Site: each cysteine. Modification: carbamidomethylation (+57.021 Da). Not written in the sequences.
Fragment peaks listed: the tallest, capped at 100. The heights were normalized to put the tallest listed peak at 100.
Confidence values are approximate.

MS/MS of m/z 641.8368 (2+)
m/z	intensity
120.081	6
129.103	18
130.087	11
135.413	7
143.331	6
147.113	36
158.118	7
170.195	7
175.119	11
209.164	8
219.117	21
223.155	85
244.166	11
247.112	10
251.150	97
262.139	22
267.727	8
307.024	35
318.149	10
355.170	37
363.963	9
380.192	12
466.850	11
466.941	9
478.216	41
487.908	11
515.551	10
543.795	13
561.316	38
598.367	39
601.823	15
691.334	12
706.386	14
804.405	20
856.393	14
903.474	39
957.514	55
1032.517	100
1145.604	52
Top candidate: HLEVLNVSEN(+0.98)K
Confidence in the match: 99%
Elemental formula: C55H91N15O20
Calculated mass: 1281.6565 Da
Mass error: +2.0 ppm
Backbone bonds with an ion: 8 of 10
Source protein: Tubulin-specific chaperone E (TBCE, Q15813)
Residues the ladder does not order: L5-N6, S8-E9
Interpreted peaks:
129.103 y1-H2O+
130.087 y1-NH3+
147.113 y1+
223.155 a2+
251.150 b2+
262.139 y2+
380.192 b3+
478.216 y4+
706.386 b6+
804.405 y7+
903.474 y8+
1032.517 y9+
1145.604 y10+

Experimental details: The sample was taken from Homo sapiens. The digestion used trypsin. Fragmentation mode: HCD.